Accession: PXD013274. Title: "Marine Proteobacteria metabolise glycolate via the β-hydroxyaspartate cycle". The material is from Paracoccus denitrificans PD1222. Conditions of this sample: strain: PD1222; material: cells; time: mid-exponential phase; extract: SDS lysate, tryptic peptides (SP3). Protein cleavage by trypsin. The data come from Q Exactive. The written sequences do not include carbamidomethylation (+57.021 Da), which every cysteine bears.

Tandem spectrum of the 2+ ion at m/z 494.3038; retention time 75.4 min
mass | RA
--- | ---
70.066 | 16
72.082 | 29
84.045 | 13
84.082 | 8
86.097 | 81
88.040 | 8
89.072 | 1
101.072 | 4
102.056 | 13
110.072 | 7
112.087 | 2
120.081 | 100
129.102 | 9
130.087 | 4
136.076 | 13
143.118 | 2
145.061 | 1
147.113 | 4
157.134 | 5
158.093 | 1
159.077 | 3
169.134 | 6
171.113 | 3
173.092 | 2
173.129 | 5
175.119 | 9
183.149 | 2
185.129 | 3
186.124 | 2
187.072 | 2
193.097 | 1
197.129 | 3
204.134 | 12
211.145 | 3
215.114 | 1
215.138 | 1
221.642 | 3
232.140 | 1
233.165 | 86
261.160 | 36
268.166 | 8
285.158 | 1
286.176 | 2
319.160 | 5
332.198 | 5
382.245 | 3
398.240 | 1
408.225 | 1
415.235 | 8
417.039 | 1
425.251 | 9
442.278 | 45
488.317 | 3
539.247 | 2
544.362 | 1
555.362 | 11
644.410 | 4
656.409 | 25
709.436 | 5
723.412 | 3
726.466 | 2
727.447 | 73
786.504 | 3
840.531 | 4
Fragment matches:
175.12: y1
232.14: y2
442.28: y4
221.64: y4^2
555.36: y5
656.41: y6
727.45: y7
840.53: y8
261.16: b2
332.20: b3
158.09: y1-17
215.11: y2-17
425.25: y4-17
709.44: y7-18
415.24: b4-18
233.17: a2
143.12: int LG-28
157.13: int LA-28
171.11: int LG
173.09: int AT
183.15: int IP-28
185.13: int LA
197.13: int TI-18
211.15: int IP
215.14: int TI
268.17: int PLG
286.18: int LAT
70.07: immonium P
86.10: immonium L/I
112.09: immonium R-17
120.08: immonium F
Call: FLATIPLGR, firm, 99%
Mods: none
Formula: C47H78N12O11
Precursor mass error: +1.8 ppm
Share of listed intensity explained: 76%
Backbone bonds with an ion: 7 of 8
Observed mass: 986.593 Da
Stretches of unproven order: P6-L7